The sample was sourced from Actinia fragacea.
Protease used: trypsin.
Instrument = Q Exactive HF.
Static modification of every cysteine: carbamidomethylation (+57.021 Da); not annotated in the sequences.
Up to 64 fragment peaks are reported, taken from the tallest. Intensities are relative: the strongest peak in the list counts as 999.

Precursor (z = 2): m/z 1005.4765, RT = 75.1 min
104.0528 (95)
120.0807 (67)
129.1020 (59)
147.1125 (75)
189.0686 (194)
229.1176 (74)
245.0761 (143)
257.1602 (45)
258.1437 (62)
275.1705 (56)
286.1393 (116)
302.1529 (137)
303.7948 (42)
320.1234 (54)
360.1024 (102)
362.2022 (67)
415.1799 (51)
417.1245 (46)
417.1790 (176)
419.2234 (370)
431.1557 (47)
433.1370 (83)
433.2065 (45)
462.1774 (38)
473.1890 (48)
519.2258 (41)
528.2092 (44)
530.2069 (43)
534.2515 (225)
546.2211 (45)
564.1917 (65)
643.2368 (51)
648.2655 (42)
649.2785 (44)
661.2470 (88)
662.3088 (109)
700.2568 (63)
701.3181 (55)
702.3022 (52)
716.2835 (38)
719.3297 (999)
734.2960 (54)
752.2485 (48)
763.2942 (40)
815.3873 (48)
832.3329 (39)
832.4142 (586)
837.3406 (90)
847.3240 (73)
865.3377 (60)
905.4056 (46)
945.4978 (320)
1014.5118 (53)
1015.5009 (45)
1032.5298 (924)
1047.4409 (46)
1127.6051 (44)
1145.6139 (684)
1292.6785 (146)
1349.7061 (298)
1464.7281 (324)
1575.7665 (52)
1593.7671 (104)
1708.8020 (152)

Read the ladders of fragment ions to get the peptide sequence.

Precursor record: m/z 1005.4765 | charge 2+ | neutral mass 2008.938 Da.

y-ion series, C-terminus onward, starting at 19.018 (water plus a proton):
y1 147.1125: +128.0947 = K
y2 275.1705: +128.0580 = Q
y3 362.2022: +87.0317 = S
y4 419.2234: +57.0212 = G
y5 534.2515: +115.0281 = D
y6 662.3088: +128.0573 = Q
y7 719.3297: +57.0209 = G
y8 832.4142: +113.0845 = L/I
y9 945.4978: +113.0836 = L/I
y10 1032.5298: +87.0320 = S
y11 1145.6139: +113.0841 = L/I
y12 1292.6785: +147.0646 = F
y13 1349.7061: +57.0276 = G
y14 1464.7281: +115.0220 = D
y15 1593.7671: +129.0390 = E
y16 1708.8020: +115.0349 = D
Last y ion to whole peptide (MH+): 301.14 = an unresolved gap

b series, N-terminal residue first, counted from a proton (1.007):
b2 189.0686: +188.0613 = possibly G + M, or S + T (order not shown)
b3 302.1529: +113.0843 = L/I
b4 417.1790: +115.0261 = D
b5 546.2211: +129.0421 = E
b6 661.2470: +115.0259 = D
b8 865.3377: +204.0907 = possibly F + G (order not shown)

Putting the steps together: {188.0613}LDEDGFLSLLGQDGSQK. This is not a full sequence. Read L as L or I.

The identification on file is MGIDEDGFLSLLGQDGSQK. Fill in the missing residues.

- MG: calculated 188.062, observed 188.0613
Its calculated mass is 2008.941 Da, and the precursor gives 2008.938.

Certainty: 99%
Assignments:
719.33	y(7)
1032.53	y(10)
1145.61	y(11)
832.41	y(8)
419.22	y(4)
1464.73	y(14)
945.50	y(9)
1349.71	y(13)
534.25	y(5)
189.07	b(2)
417.18	b(4)
1708.80	y(16)
1292.68	y(12)
245.08	int. DE
302.15	b(3)
286.14	int. GID
662.31	y(6)
1593.77	y(15)
360.10	int. DED
104.05	immonium M
837.34	a(8)
661.25	b(6)
147.11	y(1)
229.12	int. ID
847.32	b(8)-H2O
120.08	immonium F
362.20	y(3)
700.26	b(7)-H2O
258.14	y(2)-NH3
865.34	b(8)
129.10	y(1)-H2O
275.17	y(2)
701.32	y(7)-H2O
320.12	int. DGF
1014.51	y(10)-H2O
1575.77	y(15)-H2O
702.30	y(7)-NH3
415.18	int. GIDE
643.24	b(6)-H2O
815.39	y(8)-NH3
473.19	int. IDED
417.12	int. DEDG
1047.44	b(10)-H2O
546.22	b(5)
1015.50	y(10)-NH3
257.16	y(2)-H2O
433.21	int. DGFL
528.21	b(5)-H2O
1127.61	y(11)-H2O